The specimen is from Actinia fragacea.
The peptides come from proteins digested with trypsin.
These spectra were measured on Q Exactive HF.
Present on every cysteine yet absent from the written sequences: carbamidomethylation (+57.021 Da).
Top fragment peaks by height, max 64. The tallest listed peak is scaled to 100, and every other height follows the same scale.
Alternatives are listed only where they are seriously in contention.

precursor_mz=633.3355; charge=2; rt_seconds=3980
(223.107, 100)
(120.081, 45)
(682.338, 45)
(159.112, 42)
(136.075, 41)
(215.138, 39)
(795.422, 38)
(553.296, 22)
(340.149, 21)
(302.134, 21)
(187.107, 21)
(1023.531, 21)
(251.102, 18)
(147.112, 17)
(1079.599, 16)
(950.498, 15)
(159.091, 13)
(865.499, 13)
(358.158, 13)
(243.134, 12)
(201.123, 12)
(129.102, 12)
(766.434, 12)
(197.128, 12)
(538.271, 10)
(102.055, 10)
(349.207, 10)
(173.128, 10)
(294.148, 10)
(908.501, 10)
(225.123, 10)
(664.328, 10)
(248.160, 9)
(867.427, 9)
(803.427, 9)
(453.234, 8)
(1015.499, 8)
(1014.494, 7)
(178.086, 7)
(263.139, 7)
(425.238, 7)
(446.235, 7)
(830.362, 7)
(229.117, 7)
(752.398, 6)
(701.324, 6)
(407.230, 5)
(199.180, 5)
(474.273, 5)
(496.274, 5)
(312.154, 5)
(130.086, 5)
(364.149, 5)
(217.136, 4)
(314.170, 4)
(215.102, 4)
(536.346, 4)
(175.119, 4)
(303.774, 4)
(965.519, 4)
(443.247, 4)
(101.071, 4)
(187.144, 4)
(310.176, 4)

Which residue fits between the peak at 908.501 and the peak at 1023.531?
With a residue mass of 115.027, aspartate (D) matches the gap of 115.030.

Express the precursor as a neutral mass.
Result 1264.656 Da; calc: (m/z − 1.00728) × 2.

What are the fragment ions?
102.06 = a1, 120.08 = imm(F), 129.10 = y1-H2O, 130.09 = y1-NH3, 147.11 = y1, 215.14 = a2, 225.12 = b2-H2O, 243.13 = b2, 248.16 = y2, 340.15 = b3-H2O, 349.21 = y3, 358.16 = b3, 453.23 = b4-H2O, 496.27 = y4, 553.30 = y5, 664.33 = y6-H2O, 682.34 = y6, 795.42 = y7, 908.50 = y8, 1023.53 = y9

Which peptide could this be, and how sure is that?
ELDLIEGFTTK
Confidence in the match: 99%
Another precursor seems to contribute: SYFDTIMIM[+15.9949]K (2+, m/z 632.80): 251.10 = b2, 294.15 = y2, 407.23 = y3, 538.27 = y4, 752.40 = y6, 867.43 = y7, 1014.49 = y8